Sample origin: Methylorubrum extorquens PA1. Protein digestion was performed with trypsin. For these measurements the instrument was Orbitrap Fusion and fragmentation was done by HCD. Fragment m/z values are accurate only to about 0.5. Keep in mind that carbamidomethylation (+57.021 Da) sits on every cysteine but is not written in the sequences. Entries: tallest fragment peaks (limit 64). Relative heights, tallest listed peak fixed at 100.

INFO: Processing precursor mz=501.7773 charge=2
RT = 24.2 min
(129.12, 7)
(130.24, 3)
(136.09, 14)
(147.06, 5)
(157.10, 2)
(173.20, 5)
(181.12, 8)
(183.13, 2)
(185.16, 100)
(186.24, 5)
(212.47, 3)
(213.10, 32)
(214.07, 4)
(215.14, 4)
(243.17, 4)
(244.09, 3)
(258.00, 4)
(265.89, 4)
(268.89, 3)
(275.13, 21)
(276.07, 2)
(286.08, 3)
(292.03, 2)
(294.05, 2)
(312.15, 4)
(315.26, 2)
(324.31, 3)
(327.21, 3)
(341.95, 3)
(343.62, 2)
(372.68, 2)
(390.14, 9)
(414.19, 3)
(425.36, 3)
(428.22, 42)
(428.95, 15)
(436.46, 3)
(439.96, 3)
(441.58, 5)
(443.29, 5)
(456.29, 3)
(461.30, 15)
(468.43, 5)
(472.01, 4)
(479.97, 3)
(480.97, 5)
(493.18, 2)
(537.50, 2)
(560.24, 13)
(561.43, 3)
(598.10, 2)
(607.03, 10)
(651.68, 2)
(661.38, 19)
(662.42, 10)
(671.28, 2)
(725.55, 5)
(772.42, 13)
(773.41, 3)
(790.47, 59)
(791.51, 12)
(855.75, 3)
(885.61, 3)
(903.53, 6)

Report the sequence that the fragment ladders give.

With a charge of 2+, the precursor at m/z 501.7773 amounts to 1001.540 Da as a neutral molecule.

From the C-terminus, the y series, with water plus one proton (19.018) as its origin:
y1 147.06: +128.04 = K/Q
y? 275.13: +128.07 = possibly K/Q, or A + G
y? 390.14: +115.01 = D
y? 461.30: +71.16 = A
y? 560.24: +98.94 = V
y? 661.38: +101.14 = T
y? 790.47: +129.09 = E
y? 903.53: +113.06 = L/I
MH+ exceeds the last y ion by 99.02, corresponding to V

Reading, N- to C-terminus: VLETVAD[128.07 Da](K/Q) (unresolved stretches are given as masses). Leu and Ile weigh the same, so both are written L.

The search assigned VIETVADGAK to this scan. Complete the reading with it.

- GA: calculated 128.059, observed 128.07
Its calculated mass is 1001.539 Da, and the precursor gives 1001.540.

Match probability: 0.99
Assigned peaks: a2 185.16 | y8 790.47 | b2 213.10 | y3 275.13 | y7 661.38 | y5 461.30 | y8-H2O 772.42 | y6 560.24 | y8 M+1 791.51 | y7 M+1 662.42 | y4 390.14 | y1-H2O 129.12 | y9 903.53 | y1 147.06 | b3-H2O 324.31 | b4-H2O 425.36 | y6 M+1 561.43